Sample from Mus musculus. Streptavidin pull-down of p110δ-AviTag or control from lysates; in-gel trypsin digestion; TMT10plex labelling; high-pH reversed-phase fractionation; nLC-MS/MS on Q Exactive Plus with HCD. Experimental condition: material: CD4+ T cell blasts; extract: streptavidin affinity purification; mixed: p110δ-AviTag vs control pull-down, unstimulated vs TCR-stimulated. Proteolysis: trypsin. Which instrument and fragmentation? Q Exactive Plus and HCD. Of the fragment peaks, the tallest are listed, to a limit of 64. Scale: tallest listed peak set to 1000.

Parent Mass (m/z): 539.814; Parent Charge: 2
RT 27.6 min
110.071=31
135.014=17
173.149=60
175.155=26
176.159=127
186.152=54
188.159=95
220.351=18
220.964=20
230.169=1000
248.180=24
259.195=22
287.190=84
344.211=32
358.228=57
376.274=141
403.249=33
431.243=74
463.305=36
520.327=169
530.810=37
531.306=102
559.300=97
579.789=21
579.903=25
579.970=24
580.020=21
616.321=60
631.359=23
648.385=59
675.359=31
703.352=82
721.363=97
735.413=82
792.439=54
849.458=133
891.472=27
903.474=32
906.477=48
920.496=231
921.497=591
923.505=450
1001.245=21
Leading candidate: [TMT6plex]-GGSQGSK[TMT6plex], 99%
Modifications: a TMT 6/10/11-plex tag on the N-terminus and a TMT 6/10/11-plex tag on K7
Molecular formula: C39[13C]8H81N11[15N]2O15
Monoisotopic mass: 1077.6184 Da
Bond coverage: 6 of 6
From protein: 7SK snRNA methylphosphate capping enzyme (Mepce, Q8K3A9)
Order taken from the database: none
Ion assignments:
230.169: tag ion
259.195: a1
287.190: b1
344.211: b2
376.274: y1
403.249: a3
431.243: b3
463.305: y2
520.327: y3
530.810: precursor-H2O^2+
531.306: precursor-NH3^2+
559.300: b4
616.321: b5
631.359: y4-NH3
648.385: y4
675.359: a6
703.352: b6
735.413: y5
792.439: y6